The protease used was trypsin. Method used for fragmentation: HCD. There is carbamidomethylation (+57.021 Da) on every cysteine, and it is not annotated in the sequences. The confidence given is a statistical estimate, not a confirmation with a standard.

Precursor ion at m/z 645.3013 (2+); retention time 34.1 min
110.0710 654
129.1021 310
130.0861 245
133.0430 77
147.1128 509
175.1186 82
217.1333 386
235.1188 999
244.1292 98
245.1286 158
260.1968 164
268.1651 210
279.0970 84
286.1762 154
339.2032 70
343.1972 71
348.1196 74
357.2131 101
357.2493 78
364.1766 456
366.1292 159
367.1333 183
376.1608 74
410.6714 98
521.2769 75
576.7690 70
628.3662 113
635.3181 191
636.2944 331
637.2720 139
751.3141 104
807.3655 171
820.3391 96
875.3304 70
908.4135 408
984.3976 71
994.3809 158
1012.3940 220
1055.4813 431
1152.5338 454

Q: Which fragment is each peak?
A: 147.1128: y(1); 260.1968: y(2); 521.2769: y(4); 635.3181: y(5); 807.3655: y(7); 908.4135: y(8); 1055.4813: y(9); 1152.5338: y(10); 576.7690: y(10)(2+); 235.1188: b(2); 129.1021: y(1)-H2O; 130.0861: y(1)-NH3; 364.1766: b(3)-H2O; 637.2720: b(6)-H2O; 751.3141: b(7)-H2O; 376.1608: b(7)-H2O(2+); 1012.3940: b(9)-H2O; 636.2944: precursor-H2O(2+); 217.1333: internal PF-CO; 245.1286: internal PF; 110.0710: imm H; 133.0430: imm C(cam)

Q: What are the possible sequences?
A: HPFTGDNCTIK [0.99]

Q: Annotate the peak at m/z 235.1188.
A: The peak at m/z 235.1188 is b(2): the first 2 residues (HP), charge 1+.

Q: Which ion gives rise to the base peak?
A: m/z: 235.1188 | Ion: b(2) | Description: the first 2 residues (HP), charge 1+

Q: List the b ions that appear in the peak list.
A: b2.